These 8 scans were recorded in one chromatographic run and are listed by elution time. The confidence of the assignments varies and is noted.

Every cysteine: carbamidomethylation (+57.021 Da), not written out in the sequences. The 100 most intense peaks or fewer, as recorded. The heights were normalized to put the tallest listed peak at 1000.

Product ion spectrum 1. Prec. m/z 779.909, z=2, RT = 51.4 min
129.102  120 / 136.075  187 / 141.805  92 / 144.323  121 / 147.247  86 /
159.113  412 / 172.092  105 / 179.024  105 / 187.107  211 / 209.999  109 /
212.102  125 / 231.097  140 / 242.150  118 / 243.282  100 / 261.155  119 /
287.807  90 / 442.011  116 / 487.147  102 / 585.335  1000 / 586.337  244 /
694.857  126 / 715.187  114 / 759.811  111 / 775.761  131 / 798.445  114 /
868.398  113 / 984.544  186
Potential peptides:
1. SVTEGTSVNVPNINK (90%)
Cleavages seen: 5 of 14 | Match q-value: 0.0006 | Source protein: MHC class II alpha antigen (Spau-DAA, Q4U1C5) | Residues: 151-165
Annotation: 585.34 [y5], 159.11 [a2], 586.34 [y5+i], 187.11 [b2], 984.54 [y9], 231.10 [int(TE)], 212.10 [int(PN)], 129.10 [y1-18], 261.16 [y2], 798.45 [y7]

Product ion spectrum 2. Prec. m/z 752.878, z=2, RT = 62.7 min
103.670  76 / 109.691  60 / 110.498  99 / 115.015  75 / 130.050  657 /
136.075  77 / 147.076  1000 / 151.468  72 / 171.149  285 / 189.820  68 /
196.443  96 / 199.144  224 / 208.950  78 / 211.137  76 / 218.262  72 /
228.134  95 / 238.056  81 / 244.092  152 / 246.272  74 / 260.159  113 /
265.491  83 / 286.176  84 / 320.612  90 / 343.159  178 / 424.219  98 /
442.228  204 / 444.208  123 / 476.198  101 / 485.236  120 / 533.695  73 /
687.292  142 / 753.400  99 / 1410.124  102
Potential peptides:
1. VVSSSVDTQVQDIQ (90%)
Cleavages seen: 4 of 13 | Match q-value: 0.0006 | Source protein: Keratin 99 (LOC115581206, A0A671TU92) | Residues: 511-524
Annotation: 147.08 [y1], 130.05 [y1-17], 171.15 [a2], 199.14 [b2], 442.23 [b5-18], 343.16 [int(VQD)], 244.09 [int(QD)], 444.21 [int(VDTQ)], 485.24 [y4-18], 260.16 [y2], 228.13 [int(QV)], 286.18 [b3]

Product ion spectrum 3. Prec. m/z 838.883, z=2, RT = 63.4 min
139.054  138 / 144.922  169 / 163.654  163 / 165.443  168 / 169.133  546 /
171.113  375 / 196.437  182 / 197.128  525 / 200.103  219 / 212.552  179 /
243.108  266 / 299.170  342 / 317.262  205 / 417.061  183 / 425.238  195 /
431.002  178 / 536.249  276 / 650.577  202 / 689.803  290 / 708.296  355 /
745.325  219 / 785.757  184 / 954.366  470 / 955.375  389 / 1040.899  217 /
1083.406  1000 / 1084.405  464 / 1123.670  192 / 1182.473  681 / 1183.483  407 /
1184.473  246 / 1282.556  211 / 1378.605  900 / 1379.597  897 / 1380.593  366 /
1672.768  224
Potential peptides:
1. VAQPVVEMDGDEMTR (99%)
Cleavages seen: 7 of 14 | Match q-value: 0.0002 | Source protein: Isocitrate dehydrogenase [NADP] (IDH2, A0A671XGY4) | Residues: 46-60
Annotation: 1083.41 [y9], 1378.61 [y12], 1379.60 [y12+i], 1182.47 [y10], 169.13 [int(PV-28)], 197.13 [int(PV)], 954.37 [y8], 1084.41 [y9+i], 1183.48 [y10+i], 955.38 [y8+i], 171.11 [b2], 1380.59 [y12+2i], 708.30 [y6], 299.17 [b3], 689.80 [y12^2], 536.25 [y4], 745.33 [y13-17^2], 200.10 [int(AQ)], 425.24 [int(PVVE)]

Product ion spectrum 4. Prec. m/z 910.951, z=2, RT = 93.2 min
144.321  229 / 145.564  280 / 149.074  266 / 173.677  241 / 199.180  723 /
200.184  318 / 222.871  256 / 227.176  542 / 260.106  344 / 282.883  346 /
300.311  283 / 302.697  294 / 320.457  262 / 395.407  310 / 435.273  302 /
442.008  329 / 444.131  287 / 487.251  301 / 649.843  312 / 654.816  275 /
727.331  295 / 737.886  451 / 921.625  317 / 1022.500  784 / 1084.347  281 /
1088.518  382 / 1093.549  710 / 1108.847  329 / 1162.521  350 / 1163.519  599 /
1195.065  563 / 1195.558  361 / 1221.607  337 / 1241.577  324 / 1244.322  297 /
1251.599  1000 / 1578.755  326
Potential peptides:
1. NKDELQAGFITAGWDR (90%)
Cleavages seen: 4 of 15 | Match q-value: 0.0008 | Source protein: proteasome endopeptidase complex (psmb12, A0A671XE38) | Residues: 139-154
Annotation: 1022.50 [y9], 1093.55 [y10], 1221.61 [y11], 1578.76 [y14]

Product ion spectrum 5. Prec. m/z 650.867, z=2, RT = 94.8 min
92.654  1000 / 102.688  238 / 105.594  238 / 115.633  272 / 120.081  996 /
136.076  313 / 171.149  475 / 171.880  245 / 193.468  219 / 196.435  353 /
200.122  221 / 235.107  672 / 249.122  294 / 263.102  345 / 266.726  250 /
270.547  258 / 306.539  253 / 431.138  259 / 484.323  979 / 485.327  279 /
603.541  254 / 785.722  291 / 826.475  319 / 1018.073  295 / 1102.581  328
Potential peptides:
1. VVFEGGLDPIVR (90%)
Cleavages seen: 3 of 11 | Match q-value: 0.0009 | Source protein: Eosinophil peroxidase-like (LOC115581872, A0A671V1D3) | Residues: 561-572
Annotation: 120.08 [imm F], 484.32 [y4], 171.15 [a2], 1102.58 [y10], 826.48 [y8], 485.33 [y4+i]

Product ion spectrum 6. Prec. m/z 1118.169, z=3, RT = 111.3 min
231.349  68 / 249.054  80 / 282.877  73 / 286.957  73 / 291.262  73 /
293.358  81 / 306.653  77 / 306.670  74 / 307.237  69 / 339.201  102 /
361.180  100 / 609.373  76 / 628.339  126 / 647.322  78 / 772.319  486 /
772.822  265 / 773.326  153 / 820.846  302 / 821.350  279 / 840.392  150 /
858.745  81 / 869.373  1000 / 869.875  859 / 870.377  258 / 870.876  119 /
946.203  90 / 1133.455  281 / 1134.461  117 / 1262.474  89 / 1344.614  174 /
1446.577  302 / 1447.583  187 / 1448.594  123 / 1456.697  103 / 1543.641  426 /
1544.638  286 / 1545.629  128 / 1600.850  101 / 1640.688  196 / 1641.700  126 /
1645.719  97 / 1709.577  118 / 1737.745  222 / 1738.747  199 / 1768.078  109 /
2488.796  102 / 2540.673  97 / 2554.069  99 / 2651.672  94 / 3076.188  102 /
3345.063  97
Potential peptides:
1. ATALEMGTTIDADLPDPPPPSEPEEESEEER (60%)
Annotation: 869.37 [y15^2], 869.88 [y15^2+i], 772.32 [y13^2], 1543.64 [y13], 1446.58 [y12], 820.85 [y14^2], 1544.64 [y13+i], 1133.46 [y9], 821.35 [y14^2+i], 772.82 [y13^2+i], 870.38 [y15^2+2i], 1737.75 [y15], 1738.75 [y15+i], 1640.69 [y14], 1447.58 [y12+i], 773.33 [y13^2+2i], 1545.63 [y13+2i], 1641.70 [y14+i], 1448.59 [y12+2i], 870.88 [y15^2+3i], 1134.46 [y9+i], 339.20 [b4-18]

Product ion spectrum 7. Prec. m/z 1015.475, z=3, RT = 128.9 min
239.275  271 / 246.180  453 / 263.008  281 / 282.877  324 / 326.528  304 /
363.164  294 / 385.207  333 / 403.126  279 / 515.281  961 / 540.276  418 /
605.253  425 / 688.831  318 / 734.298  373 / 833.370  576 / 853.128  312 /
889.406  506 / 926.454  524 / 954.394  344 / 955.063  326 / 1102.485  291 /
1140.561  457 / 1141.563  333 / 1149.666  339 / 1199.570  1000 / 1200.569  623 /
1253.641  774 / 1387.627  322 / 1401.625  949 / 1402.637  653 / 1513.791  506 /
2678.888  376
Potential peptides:
1. GEGFDVDLPSAGLNASIDSPNVNMEGPDVK (60%)
Annotation: 1199.57 [y11], 515.28 [y5], 1401.63 [y13], 1402.64 [y13+i], 1200.57 [y11+i], 833.37 [b8], 889.41 [y8], 246.18 [y2], 605.25 [b6], 540.28 [int(PSAGLN)]

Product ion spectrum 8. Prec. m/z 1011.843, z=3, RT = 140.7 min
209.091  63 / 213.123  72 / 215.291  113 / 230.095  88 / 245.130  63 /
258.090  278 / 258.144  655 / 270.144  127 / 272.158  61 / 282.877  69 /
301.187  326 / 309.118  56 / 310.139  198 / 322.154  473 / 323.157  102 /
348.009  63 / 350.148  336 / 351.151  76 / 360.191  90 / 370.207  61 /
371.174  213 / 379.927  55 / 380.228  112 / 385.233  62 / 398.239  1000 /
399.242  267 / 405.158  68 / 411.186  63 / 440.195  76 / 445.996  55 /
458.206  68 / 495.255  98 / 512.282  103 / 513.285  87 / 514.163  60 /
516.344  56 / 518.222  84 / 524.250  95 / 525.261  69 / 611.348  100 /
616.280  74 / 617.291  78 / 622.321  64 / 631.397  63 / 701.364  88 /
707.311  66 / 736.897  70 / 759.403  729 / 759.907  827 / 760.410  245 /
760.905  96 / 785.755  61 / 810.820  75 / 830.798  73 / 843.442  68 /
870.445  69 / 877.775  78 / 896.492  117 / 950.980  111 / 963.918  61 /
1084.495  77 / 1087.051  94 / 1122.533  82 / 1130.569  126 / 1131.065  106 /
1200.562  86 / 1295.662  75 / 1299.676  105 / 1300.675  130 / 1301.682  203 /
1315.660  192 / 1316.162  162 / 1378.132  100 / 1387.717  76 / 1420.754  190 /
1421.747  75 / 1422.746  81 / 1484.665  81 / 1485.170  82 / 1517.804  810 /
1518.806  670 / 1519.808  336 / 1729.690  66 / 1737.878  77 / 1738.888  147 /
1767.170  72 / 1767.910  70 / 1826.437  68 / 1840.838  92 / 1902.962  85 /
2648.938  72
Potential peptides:
1. SVAFPCISTGIYGYPPEQAVHEALATVR (90%)
Cleavages seen: 6 of 27 | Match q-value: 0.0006 | Source protein: Mono-ADP ribosylhydrolase 1 (MACROD1, A0A671X5Q7) | Residues: 296-323
Annotation: 759.91 [y14^2+i], 1517.80 [y14], 759.40 [y14^2], 1518.81 [y14+i], 258.14 [b3], 1519.81 [y14+2i], 760.41 [y14^2+2i], 371.17 [int(PCI)], 1420.75 [y13], 1738.89 [y16+i], 896.49 [y8], 950.98 [y17^2], 1422.75 [y13+2i], 1737.88 [y16], 1421.75 [y13+i], 405.16 [int(FPC)], 458.21 [int(PCIS)], 622.32 [int(PPEQAV)], 272.16 [int(TGI)]
Probable second peptide in the scan: YWPTEPGEYAVHVLCNNEDIQHSPFMAEIVNPPGK, 4+, precursor 1010.48. Ions: 301.19 [y3], 350.15 [b2], 398.24 [y4], 512.28 [y5], 611.35 [y6], 1299.68 [y12]

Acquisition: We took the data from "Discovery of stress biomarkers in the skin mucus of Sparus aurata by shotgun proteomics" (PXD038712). The sample was taken from Sparus aurata. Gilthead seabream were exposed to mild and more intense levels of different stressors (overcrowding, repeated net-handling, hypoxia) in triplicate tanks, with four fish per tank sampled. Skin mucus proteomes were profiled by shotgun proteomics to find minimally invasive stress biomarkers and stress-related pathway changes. The sample: material: skin mucus; treatment: hypoxia. Digested with trypsin. Instrument for these spectra: Q Exactive.